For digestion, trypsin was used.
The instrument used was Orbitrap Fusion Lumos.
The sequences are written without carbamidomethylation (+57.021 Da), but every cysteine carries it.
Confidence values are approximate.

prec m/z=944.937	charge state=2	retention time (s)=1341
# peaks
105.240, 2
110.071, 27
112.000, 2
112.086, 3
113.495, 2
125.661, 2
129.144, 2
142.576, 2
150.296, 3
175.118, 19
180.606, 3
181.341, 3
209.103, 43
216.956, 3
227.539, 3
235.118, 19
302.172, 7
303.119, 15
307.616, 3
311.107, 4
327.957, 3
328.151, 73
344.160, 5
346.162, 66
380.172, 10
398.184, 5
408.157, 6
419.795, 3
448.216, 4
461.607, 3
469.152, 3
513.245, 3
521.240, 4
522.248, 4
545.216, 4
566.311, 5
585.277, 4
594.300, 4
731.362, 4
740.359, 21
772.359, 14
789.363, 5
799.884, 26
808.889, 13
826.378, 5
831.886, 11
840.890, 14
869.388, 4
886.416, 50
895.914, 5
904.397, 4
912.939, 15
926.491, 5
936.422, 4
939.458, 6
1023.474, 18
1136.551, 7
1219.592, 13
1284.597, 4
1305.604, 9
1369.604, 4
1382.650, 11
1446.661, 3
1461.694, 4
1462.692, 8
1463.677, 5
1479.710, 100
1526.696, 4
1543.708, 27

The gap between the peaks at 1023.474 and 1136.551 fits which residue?
The gap equals 113.077 and corresponds to leucine or isoleucine (L/I), which has a residue mass of 113.084.

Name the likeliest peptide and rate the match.
AHHPYM[+15.9949]IHPGFHTGDR
Estimated probability: 0.99
Close rivals: nothing close

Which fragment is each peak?
| m/z | ion |
|---|---|
| 110.071 | imm H |
| 112.086 | imm R-NH3 |
| 175.118 | y1 |
| 209.103 | b2 |
| 235.118 | internal HP |
| 311.107 | internal YM[+15.9949] |
| 328.151 | b3-H2O |
| 346.162 | b3 |
| 398.184 | internal HPY |
| 408.157 | internal PYM[+15.9949] |
| 448.216 | y4 |
| 521.240 | internal PYM[+15.9949]I |
| 545.216 | internal HPYM[+15.9949] |
| 585.277 | y5 |
| 740.359 | y13-CH4SO^2+ |
| 772.359 | y13^2+ |
| 789.363 | y7 |
| 808.889 | y14-CH4SO^2+ |
| 831.886 | y14-H2O^2+ |
| 840.890 | y14^2+ |
| 869.388 | y8-NH3 |
| 886.416 | y8 |
| 912.939 | prec-CH4SO^2+ |
| 936.422 | prec-NH3^2+ |
| 939.458 | b8-CH4SO |
| 1023.474 | y9 |
| 1136.551 | y10 |
| 1219.592 | y11-CH4SO |
| 1382.650 | y12-CH4SO |
| 1446.661 | y12 |
| 1479.710 | y13-CH4SO |
| 1543.708 | y13 |

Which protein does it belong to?
Uncharacterized protein (CUB97_08005, A0A2D3M5J7), residues 475 to 490.